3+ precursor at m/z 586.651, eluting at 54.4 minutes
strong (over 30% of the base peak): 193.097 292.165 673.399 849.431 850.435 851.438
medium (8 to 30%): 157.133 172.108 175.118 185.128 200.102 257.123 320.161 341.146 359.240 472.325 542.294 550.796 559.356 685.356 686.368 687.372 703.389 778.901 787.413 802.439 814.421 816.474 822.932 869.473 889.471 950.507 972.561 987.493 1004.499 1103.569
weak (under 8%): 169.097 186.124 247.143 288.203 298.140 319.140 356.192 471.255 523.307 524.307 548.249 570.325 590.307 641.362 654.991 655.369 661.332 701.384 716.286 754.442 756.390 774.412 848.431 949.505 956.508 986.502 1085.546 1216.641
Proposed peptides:
#1 LAGDK[Carbamidomethyl]LVDSENSLAIR - moderate
#2 LAGD[Carbamidomethyl]KLVDSENSLAIR - very weak
Observed mass: 1756.931 Da
Peak assignments for the leading candidate: [(673.40, "y_6"), (359.24, "y_3"), (1004.50, "y_9"), (787.41, "y_14^2"), (157.13, "a_2"), (822.93, "y_15^2"), (175.12, "y_1"), (559.36, "y_5"), (185.13, "b_2"), (889.47, "y_8"), (1103.57, "y_10"), (472.33, "y_4"), (814.42, "y_15-NH3^2"), (778.90, "y_14-NH3^2"), (542.29, "b_5"), (802.44, "y_7"), (869.47, "b_8"), (655.37, "b_6"), (288.20, "y_2"), (1085.55, "b_10"), (471.26, "internal-GDK[Carbamidomethyl]L"), (1216.64, "y_11"), (754.44, "b_7"), (701.38, "y_12^2"), (956.51, "b_9"), (986.50, "y_9-H2O")]

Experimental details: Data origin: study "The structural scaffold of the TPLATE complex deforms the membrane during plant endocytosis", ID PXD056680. The material is from Arabidopsis thaliana. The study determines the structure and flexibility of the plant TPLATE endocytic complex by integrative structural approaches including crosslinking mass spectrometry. Digestion enzyme: trypsin.